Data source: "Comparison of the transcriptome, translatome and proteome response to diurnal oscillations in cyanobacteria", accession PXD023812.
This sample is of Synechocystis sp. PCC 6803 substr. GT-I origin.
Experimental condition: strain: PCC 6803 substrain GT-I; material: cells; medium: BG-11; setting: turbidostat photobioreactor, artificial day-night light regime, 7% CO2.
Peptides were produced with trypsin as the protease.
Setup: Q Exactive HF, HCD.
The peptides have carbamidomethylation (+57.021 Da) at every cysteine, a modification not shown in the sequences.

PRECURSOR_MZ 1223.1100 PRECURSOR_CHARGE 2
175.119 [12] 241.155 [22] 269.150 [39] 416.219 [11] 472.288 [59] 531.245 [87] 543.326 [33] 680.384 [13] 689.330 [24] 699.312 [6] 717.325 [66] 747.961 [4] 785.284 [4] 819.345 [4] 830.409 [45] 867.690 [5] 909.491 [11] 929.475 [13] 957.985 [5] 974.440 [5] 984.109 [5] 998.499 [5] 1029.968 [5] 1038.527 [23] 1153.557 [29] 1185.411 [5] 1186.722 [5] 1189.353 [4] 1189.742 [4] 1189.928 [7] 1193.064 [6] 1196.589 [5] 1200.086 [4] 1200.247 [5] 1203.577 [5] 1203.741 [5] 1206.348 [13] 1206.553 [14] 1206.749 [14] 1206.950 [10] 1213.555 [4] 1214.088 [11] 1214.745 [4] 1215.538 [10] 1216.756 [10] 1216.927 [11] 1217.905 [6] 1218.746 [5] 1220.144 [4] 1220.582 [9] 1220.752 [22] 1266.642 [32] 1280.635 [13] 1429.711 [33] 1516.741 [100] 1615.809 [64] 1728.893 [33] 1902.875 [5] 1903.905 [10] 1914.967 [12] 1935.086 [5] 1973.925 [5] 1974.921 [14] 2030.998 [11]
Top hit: (+26.02)-ELFDWLVSYIDETQHAPSIR
Match confidence: high, 90%
Modifications: an acetaldehyde adduct on the N-terminus | Calculated mass: 2444.2012 Da | Precursor error: +1.7 ppm | Cleavages seen: 15 of 19 | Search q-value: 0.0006 | Source protein: Transcription regulator LexA (lexA, P73722) | Residues: 10-29 | Organism: Synechocystis sp.
Peak annotations: y1 at 175.119, a2 at 241.155, b2 at 269.150, b3 at 416.219, y4 at 472.288, b4 at 531.245, y5 at 543.326, y6 at 680.384, a5 at 689.330, b5-H2O at 699.312, b5 at 717.325, b6 at 830.409, y8 at 909.491, b7 at 929.475, y16(2+) at 957.985, b8-H2O at 998.499, y9 at 1038.527, y10 at 1153.557, y11 at 1266.642, y12 at 1429.711, y13 at 1516.741, y14 at 1615.809, y15 at 1728.893, y16 at 1914.967, b16 at 1973.925